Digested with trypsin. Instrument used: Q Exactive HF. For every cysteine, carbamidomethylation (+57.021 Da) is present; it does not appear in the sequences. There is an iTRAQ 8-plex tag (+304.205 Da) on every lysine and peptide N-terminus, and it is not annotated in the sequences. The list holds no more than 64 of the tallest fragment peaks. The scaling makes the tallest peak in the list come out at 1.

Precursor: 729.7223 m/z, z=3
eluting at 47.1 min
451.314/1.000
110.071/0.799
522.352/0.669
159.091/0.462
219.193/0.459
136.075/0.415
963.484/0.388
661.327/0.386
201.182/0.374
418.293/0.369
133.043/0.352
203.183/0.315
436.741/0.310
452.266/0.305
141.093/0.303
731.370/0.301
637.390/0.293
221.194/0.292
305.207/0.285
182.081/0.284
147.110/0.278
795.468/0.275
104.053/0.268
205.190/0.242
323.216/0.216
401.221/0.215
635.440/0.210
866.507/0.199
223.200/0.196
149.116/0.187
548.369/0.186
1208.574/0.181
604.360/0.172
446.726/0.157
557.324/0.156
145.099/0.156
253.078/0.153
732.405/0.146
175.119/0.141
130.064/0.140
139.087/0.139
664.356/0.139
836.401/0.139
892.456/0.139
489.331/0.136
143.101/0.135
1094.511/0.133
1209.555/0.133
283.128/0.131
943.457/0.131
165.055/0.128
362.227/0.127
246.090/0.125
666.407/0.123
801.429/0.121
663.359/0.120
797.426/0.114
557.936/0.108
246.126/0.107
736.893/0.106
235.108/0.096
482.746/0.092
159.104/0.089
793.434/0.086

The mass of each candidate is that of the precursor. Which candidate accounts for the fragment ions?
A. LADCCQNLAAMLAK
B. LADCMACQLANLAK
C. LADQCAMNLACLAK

Choose C, LADQCAMNLACLAK.

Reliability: 0.99
Assigned peaks: 451.314 y1, 522.352 y2, 635.440 y3, 795.468 y4, 866.507 y5, 418.293 b1, 489.331 b2, 604.360 b3, 732.405 b4, 892.456 b5, 963.484 b6, 1094.511 b7, 1208.574 b8, 104.053 imm M, 133.043 imm C(cam)